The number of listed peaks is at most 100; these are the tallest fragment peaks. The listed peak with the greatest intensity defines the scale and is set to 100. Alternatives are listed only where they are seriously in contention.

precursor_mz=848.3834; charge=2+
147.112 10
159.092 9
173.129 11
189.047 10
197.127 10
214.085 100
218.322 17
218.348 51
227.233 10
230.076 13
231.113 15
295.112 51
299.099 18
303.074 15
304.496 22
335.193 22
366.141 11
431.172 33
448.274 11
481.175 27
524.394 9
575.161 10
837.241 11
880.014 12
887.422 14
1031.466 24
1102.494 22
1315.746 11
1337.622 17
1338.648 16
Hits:
#1 FM[Oxidation]ADIASGM[Oxidation]EYLSTK | 0.99
Chemical formula: C73H114N16O26S2 | Precursor mass error: -0.5 ppm | Matched intensity: 34% | Cleavages seen: 9 of 14
Fragment ions: y1 = 147.112; b2-CH4SO = 231.113; b2 = 295.112; y3 = 335.193; b3 = 366.141; y4 = 448.274; b4 = 481.175; y7 = 887.422; y9 = 1031.466; y10 = 1102.494

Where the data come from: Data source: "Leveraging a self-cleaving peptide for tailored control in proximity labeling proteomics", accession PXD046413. The sample comes from Homo sapiens. Conditions of this sample: material: cells; extract: streptavidin pull-down of biotinylated proteins. The digesting enzyme was trypsin. Instrument: Q Exactive HF. Multiply charged fragments may be listed at their singly charged m/z, since the data were charge-deconvoluted.